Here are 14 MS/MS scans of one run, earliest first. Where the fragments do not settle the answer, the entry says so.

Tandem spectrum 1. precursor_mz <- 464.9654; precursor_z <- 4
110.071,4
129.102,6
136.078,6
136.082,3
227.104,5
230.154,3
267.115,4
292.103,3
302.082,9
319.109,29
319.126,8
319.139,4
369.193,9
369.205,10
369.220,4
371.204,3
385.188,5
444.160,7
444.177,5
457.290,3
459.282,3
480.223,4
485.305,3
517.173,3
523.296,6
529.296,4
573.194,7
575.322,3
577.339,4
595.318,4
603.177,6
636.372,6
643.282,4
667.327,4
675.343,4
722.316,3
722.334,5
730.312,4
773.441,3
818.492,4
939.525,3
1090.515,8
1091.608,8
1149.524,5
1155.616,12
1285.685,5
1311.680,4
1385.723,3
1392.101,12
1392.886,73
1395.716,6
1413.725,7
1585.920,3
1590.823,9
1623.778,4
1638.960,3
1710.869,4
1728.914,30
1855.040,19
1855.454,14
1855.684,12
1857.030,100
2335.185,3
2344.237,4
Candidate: unassigned

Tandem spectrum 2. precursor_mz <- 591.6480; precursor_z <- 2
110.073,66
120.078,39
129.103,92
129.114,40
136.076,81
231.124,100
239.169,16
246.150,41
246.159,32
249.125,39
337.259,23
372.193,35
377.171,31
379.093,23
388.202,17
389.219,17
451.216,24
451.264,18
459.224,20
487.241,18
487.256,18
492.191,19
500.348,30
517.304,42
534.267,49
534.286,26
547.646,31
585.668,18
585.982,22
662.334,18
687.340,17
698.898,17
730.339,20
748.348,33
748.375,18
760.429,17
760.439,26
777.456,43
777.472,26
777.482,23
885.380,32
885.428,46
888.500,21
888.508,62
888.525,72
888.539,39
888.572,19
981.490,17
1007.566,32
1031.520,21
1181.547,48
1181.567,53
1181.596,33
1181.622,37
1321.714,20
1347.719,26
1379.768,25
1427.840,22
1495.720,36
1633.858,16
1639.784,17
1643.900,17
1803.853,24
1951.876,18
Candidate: no reliable match

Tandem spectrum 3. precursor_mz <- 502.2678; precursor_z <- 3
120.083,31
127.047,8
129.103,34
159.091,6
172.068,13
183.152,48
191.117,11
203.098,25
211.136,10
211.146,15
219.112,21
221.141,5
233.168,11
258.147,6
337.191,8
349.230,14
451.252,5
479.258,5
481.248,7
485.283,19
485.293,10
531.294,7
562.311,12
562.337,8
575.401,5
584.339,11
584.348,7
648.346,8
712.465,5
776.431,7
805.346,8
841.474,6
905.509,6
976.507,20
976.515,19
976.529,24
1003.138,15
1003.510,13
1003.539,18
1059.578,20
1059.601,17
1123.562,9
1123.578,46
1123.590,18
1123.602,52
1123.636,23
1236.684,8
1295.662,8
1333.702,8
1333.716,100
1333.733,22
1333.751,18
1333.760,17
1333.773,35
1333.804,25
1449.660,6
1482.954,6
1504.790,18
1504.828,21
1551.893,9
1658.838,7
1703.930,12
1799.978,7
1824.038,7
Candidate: GNPIFAEKVM(+15.99)NIR (85%) or another sequence or form (15%)
Formula: C66H109N19O19S | Taxon: Homo sapiens
Explained peaks:
120.08,imm(F)
976.53,y8+
1333.73,y11+
485.28,y4-CH4SO+
1123.59,y9+
1504.79,p+
1059.60,y9-CH4SO+
562.31,y9++
648.35,y5+
1236.68,y10+
776.43,y6+

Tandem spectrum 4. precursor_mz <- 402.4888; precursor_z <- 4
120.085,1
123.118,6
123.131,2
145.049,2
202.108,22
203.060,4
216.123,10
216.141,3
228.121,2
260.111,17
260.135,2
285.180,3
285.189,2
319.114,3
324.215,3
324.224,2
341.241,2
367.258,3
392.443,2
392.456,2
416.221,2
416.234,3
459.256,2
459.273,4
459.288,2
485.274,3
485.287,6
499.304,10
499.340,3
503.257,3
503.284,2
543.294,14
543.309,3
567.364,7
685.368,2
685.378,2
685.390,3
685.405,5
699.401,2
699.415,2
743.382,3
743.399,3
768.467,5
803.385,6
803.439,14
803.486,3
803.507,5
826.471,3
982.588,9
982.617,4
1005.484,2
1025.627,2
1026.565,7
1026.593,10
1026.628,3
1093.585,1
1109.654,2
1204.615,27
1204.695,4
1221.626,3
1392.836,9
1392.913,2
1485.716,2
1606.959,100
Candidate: no reliable match

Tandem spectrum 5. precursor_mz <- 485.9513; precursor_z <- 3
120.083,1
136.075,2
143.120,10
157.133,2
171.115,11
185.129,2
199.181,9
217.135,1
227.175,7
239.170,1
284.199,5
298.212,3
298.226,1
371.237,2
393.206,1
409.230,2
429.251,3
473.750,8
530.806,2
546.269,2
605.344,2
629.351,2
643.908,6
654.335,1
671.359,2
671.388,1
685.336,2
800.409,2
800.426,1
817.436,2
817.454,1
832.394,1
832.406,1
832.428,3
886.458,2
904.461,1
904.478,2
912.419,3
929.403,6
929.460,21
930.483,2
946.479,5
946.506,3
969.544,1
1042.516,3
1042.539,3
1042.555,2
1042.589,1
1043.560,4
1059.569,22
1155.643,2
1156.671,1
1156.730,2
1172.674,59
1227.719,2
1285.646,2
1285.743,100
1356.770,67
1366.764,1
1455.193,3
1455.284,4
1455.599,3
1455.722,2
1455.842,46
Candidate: VAIIIPFRNRQE (95%)
Formula: C66H110N20O17 | Taxon: Homo sapiens
Explained peaks:
1285.74,y10+
1356.77,y11+
1172.67,y9+
1059.57,y8+
929.46,y7-NH3+
171.12,b2+
143.12,a2+
199.18,II-CO internal
473.75,y7++
227.18,II internal
284.20,b3+
946.48,y7+
298.21,AII internal
429.25,y10+++
1042.54,y8-NH3+
185.13,AI internal
1155.64,y9-NH3+
546.27,y4+
157.13,AI-CO internal
685.34,y5-NH3+
832.41,y6-NH3+
120.08,imm(F)

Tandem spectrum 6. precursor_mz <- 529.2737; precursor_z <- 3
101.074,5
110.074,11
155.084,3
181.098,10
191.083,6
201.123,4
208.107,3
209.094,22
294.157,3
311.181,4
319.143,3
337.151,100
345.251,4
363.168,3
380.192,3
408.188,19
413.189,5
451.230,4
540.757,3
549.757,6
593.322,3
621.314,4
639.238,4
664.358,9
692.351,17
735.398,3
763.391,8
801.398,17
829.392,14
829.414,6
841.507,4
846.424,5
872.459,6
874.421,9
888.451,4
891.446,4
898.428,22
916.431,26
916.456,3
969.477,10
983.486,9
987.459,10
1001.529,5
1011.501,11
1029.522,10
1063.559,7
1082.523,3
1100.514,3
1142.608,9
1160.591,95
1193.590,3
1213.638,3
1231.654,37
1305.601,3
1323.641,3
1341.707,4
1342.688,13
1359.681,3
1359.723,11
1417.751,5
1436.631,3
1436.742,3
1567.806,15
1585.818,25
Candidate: EPQAPGRYFAHSIL (60%) or another sequence or form (40%)
Explained peaks:
337.15,b3-H2O+
1231.65,y11+
1585.82,p+
209.09,b2-H2O+
408.19,b4-H2O+
692.35,PGRYFA internal
1342.69,y12-NH3+
1359.72,y12+
110.07,imm(H)
1142.61,y10-H2O+
1063.56,y9+
1341.71,y12-H2O+
311.18,PGR internal
451.23,PQAPG internal
621.31,PGRYF internal
1323.64,b12-H2O+
1213.64,y11-H2O+
1100.51,b10-NH3+

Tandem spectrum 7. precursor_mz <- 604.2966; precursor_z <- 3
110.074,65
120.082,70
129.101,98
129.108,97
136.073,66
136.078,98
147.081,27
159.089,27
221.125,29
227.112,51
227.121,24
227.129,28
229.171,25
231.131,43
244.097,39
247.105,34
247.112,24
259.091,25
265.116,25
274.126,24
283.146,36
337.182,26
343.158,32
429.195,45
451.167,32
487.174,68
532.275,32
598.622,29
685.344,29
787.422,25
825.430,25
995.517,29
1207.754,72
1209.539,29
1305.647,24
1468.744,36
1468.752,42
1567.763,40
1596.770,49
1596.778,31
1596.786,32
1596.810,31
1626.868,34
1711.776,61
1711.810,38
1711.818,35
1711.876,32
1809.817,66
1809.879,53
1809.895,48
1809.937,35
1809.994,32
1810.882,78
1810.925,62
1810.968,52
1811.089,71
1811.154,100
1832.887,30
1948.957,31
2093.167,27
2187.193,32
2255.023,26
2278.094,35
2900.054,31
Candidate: VDQYFYGIKNDIQHA (95%)
Formula: C83H119N21O25 | Taxon: Homo sapiens
Explained peaks:
136.08,imm(Y)
120.08,imm(F)
110.07,imm(H)
227.11,y2+
1567.76,b13-NH3+
1711.81,y14+
1468.74,y12+
343.16,b3+
1596.78,y13+
995.52,y9+
598.62,p-NH3+++
825.43,y7+
1305.65,y11+

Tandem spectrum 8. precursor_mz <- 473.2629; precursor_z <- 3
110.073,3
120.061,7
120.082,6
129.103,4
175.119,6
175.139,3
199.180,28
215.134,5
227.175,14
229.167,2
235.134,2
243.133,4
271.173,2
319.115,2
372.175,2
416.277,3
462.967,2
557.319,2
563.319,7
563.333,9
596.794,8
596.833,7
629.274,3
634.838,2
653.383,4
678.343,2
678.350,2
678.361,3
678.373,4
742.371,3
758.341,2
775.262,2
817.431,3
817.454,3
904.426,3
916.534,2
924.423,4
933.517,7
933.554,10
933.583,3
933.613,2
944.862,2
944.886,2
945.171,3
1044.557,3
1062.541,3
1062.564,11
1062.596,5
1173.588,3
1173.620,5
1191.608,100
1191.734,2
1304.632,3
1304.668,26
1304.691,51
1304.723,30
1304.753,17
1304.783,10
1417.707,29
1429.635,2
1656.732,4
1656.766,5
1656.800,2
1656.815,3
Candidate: ILEEVRDFQLR (98%)
Formula: C63H104N18O19 | Taxon: Homo sapiens
Explained peaks:
1191.61,y9+
1304.69,y10+
199.18,a2+
227.18,b2+
1062.56,y8+
563.33,y4+
933.52,y7+
175.12,y1+
120.08,imm(F)
243.13,LE internal
678.36,y5+
1044.56,y8-H2O+
1173.59,y9-H2O+
817.43,y6-NH3+
271.17,y2-NH3+
372.18,LEE internal

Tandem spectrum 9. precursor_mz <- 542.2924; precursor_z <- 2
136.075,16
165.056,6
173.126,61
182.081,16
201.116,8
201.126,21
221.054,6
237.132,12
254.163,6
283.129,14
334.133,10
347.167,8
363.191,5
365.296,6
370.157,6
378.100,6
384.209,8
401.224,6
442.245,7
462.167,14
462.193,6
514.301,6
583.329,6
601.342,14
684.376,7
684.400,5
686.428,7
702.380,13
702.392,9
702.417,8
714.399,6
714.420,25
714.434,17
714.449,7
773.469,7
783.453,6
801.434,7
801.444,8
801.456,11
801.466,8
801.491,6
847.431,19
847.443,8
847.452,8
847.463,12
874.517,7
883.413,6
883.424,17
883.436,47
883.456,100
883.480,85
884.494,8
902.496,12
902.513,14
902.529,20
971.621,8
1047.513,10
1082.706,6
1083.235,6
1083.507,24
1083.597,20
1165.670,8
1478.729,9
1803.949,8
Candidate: SLPRFISTY (90%)
Formula: C51H78N12O14 | Taxon: Homo sapiens
Explained peaks:
883.46,y7+
173.13,a2+
201.13,b2+
714.43,b6+
136.08,imm(Y)
182.08,y1+
902.51,b8+
601.34,b5+
283.13,y2+
702.39,PRFIST internal
801.47,b7+
884.49,b8-H2O+
442.25,y7++
773.47,a7+
874.52,a8+
370.16,y3+
583.33,b5-H2O+
783.45,b7-H2O+

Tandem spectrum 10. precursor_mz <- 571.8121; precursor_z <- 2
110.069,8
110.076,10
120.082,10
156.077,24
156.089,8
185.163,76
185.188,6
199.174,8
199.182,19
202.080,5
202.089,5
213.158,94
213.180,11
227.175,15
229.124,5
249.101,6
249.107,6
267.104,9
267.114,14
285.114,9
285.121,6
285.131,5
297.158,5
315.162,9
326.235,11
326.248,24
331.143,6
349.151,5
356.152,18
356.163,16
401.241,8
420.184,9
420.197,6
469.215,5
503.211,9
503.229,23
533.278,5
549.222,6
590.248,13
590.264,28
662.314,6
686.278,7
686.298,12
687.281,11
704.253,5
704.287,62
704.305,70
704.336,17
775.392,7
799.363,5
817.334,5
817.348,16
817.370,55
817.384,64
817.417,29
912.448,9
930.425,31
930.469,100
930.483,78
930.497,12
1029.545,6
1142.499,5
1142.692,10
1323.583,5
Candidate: LVIINSFAEH (99%)
Formula: C53H83N13O15 | Taxon: Homo sapiens
Explained peaks:
930.47,y8+
213.16,b2+
185.16,a2+
704.31,y6+
817.38,y7+
590.26,y5+
156.08,y1+
326.25,b3+
503.23,y4+
199.18,II-CO internal
356.15,y3+
227.18,II internal
686.30,y6-H2O+
687.28,y6-NH3+
120.08,imm(F)
912.45,y8-H2O+
267.10,y2-H2O+
110.07,imm(H)
1029.55,y9+
331.14,NSF-H2O internal
285.12,y2+
799.36,y7-H2O+
349.15,NSF internal

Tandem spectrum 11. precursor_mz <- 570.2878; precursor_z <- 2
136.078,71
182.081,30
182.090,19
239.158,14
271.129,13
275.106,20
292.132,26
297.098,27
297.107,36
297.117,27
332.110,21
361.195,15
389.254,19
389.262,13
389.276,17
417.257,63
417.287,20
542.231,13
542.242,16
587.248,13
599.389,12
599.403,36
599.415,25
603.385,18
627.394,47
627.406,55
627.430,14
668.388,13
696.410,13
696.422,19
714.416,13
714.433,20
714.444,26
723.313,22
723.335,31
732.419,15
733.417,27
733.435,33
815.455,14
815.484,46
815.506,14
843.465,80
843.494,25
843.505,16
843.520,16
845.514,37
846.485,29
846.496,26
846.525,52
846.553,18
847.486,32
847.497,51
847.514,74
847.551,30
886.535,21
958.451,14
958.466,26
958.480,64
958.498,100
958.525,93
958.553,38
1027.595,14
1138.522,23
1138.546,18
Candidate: RIFPLSEDY (90%)
Formula: C53H78N12O16 | Taxon: Homo sapiens
Explained peaks:
958.50,b8+
843.47,b7+
136.08,imm(Y)
417.26,b3+
627.39,b5+
297.11,y2+
599.40,a5+
182.08,y1+
723.31,y6+
332.11,SED internal
714.43,b6+
696.42,b6-H2O+
542.24,PLSED internal
389.26,a3+

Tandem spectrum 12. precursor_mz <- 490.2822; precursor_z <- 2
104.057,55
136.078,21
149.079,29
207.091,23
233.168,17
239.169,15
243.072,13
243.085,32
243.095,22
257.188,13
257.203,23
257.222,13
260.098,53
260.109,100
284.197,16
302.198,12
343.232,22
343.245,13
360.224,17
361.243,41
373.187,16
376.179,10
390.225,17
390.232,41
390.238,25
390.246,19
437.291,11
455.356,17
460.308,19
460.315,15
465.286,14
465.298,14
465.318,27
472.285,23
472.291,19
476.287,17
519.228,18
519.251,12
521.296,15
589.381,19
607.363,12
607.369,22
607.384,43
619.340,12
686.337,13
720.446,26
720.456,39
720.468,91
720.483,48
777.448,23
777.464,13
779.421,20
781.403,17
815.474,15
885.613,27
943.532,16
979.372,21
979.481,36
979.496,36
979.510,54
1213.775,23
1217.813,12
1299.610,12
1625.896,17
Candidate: MQIFVKTL (85%) or another sequence or form (15%)
Formula: C46H78N10O11S
Explained peaks:
260.11,b2+
720.47,y6+
607.38,y5+
361.24,y3+
343.23,y3-H2O+
589.38,y5-H2O+
476.29,FVKT internal
373.19,b3+
460.32,y4+

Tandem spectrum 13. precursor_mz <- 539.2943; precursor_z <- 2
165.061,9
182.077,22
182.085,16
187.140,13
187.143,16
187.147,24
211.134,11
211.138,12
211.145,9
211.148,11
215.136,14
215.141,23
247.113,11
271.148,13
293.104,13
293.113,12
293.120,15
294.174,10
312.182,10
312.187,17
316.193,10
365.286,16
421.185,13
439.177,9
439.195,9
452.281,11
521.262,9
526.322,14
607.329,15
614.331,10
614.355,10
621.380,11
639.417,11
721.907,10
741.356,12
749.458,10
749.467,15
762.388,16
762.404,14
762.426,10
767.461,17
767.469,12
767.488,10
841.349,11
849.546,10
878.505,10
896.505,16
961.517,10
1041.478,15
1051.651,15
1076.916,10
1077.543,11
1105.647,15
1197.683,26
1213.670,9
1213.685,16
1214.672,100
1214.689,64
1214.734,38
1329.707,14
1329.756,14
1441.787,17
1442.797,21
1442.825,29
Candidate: TLTPIIQEY (90%)
Formula: C50H80N10O16 | Taxon: Homo sapiens
Explained peaks:
215.14,b2+
896.51,b8+
187.14,a2+
526.32,b5+
762.40,y6+
767.47,b7+
293.11,y2-H2O+
639.42,b6+
878.51,b8-H2O+
316.19,b3+
749.46,b7-H2O+
439.18,y3+

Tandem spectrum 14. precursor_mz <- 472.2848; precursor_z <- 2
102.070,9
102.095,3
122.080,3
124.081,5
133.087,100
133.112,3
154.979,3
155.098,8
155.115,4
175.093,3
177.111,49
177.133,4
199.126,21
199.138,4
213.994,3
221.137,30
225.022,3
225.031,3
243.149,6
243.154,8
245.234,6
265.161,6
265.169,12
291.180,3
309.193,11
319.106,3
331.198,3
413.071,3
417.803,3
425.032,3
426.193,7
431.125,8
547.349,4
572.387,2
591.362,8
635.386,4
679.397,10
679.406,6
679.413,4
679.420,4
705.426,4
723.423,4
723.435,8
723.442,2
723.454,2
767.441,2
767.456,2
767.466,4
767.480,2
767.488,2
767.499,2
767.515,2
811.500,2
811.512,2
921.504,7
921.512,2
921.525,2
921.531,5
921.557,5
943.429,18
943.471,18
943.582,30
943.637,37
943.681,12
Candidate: no peptide assigned

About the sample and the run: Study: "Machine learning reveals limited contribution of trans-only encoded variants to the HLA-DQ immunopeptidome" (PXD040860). The sample analysed here came from Homo sapiens. HLA-DQ-bound peptides were purified with an HLA-DQ-specific antibody from 16 HLA-homozygous B lymphoblastoid cell lines covering 14 frequent HLA-DQ molecules. The data were used to train and evaluate a peptide presentation predictor and to test whether trans-only HLA-DQ alpha/beta variants contribute to the HLA-DQ immunopeptidome. Each cell line's eluate was fractionated by reversed-phase HPLC, and each fraction was run separately. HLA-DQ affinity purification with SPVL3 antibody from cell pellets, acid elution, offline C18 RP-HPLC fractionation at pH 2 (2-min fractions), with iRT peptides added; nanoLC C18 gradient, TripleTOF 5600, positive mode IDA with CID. Sample conditions: run type: fraction series; strain: IHW09072; material: HLA-homozygous B lymphoblastoid cells; medium: RPMI with 15% fetal bovine serum and sodium pyruvate; extract: HLA-DQ-bound peptides (SPVL3 antibody affinity eluate); fraction: RP-HPLC fraction 22. Undigested sample; no protease applied. Instrument used: TripleTOF 5600.